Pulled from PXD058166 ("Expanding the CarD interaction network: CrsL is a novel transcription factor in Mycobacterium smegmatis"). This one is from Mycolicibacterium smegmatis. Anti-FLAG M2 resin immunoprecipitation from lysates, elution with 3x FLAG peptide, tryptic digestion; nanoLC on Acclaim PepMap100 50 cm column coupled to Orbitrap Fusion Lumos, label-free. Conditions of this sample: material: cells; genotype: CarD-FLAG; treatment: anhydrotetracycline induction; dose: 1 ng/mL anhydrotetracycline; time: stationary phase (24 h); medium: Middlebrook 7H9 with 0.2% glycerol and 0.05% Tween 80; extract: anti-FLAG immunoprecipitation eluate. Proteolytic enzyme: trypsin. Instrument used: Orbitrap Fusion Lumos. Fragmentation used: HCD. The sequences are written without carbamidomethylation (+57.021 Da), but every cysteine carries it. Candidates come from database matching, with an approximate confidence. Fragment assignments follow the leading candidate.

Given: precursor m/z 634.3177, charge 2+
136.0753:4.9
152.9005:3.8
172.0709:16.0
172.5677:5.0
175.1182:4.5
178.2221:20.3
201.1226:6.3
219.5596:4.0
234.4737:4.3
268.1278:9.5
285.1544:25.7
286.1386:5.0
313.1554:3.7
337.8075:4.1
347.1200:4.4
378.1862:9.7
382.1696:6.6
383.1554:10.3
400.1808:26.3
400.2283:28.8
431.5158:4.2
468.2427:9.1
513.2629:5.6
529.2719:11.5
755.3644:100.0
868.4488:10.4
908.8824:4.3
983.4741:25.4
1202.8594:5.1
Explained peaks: 172.0709 b2, 175.1182 y1, 268.1278 b3-NH3, 285.1544 b3, 286.1386 internal GLD, 378.1862 y7^2, 382.1696 b4-H2O, 383.1554 b4-NH3, 400.1808 b4, 400.2283 y4, 513.2629 b5, 529.2719 y5, 755.3644 y7, 868.4488 y8, 983.4741 y9
Suggested sequence: NGLDLPEEPGAR, 99%
Mods: none | Calculated monoisotopic mass: 1266.6204 Da | Precursor mass error: +0.3 ppm | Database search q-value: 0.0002 | Protein's organism: Mycolicibacterium smegmatis | Measured neutral mass: 1266.621 Da